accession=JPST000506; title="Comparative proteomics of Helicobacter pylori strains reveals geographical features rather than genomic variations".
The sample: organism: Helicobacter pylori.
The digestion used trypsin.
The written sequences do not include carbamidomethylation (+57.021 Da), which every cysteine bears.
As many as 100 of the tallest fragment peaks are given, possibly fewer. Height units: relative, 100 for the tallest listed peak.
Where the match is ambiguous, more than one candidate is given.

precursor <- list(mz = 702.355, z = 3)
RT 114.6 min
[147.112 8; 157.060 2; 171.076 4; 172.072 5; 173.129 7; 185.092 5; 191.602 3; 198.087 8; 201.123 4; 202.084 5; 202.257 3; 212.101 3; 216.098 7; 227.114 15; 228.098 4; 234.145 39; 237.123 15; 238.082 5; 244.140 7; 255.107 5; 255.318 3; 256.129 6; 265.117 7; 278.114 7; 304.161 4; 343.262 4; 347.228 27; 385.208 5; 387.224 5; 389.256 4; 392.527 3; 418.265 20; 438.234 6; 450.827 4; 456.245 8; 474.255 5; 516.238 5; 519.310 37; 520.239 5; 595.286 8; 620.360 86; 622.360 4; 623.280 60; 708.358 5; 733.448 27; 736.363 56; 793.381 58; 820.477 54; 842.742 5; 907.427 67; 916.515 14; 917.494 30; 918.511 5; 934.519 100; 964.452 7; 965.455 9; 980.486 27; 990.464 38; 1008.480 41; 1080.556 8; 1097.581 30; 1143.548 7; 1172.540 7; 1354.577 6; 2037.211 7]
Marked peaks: 147.11 [y(1)+] | 234.15 [y(2)+] | 347.23 [y(3)+] | 418.27 [y(4)+] | 519.31 [y(5)+] | 620.36 [y(6)+] | 733.45 [y(7)+] | 820.48 [y(8)+] | 934.52 [y(9)+] | 1097.58 [y(10)+] | 244.14 [b(2)+] | 623.28 [b(5)+] | 736.36 [b(6)+] | 793.38 [b(7)+] | 907.43 [b(8)+] | 1008.48 [b(9)+] | 201.12 [y(4)-NH3++] | 916.52 [y(9)-H2O+] | 917.49 [y(9)-NH3+] | 1080.56 [y(10)-NH3+] | 227.11 [b(2)-NH3+] | 990.46 [b(9)-H2O+] | 595.29 [a(5)+] | 172.07 [int. GN] | 198.09 [int. NT-H2O] | 202.08 [int. NS] | 216.10 [int. NT] | 237.12 [int. TY-CO] | 265.12 [int. TY] | 278.11 [int. YN] | 387.22 [int. ITTA]
Best hit: SRYSELGNTYNSITTALSK (99%)
Modified residues: none; Monoisotopic mass: 2104.0437 Da; Intensity explained: 82%; Bonds covered: 15 of 18; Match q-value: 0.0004; Order not fixed by the main ion series: S1-R2, Y3-E5